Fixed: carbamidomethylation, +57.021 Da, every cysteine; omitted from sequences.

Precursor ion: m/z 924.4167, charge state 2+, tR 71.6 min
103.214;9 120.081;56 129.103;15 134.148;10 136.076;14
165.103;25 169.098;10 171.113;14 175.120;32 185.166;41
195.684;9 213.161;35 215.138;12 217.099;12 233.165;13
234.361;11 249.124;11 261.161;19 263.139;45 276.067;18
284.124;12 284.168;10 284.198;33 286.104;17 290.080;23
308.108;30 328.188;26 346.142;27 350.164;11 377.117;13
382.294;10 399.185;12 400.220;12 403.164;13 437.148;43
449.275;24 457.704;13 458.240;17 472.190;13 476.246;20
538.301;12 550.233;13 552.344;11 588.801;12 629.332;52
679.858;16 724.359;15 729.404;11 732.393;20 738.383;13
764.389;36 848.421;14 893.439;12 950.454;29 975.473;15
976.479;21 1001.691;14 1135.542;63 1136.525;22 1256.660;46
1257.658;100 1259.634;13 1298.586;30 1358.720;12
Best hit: FCELYGQGEPELYSR, secure, 99%
Mass error: -0.4 ppm | Share of listed intensity explained: 28% | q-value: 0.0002 | Order taken from the database: F1-C2, G6-Q7, P10-E11, L12-S14
Explained peaks:
y1	175.120
y4	538.301
y6	764.389
y7	893.439
y8	950.454
y10	1135.542
y11	1298.586
b2	308.108
b3	437.148
b4	550.233
int. GEP	284.124
int. CEL	403.164
imm. F	120.081
imm. Y	136.076

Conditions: Origin (species): Marchantia polymorpha. Streptavidin or Myc-Trap pulldown, on-bead trypsin digestion, stage-tip desalting; nanoLC C18 (EASY-nLC) coupled to Q Exactive (Plus), DDA Top10/Top15 HCD. Protease for the digest: trypsin. Recorded with HCD fragmentation (instrument: Q Exactive).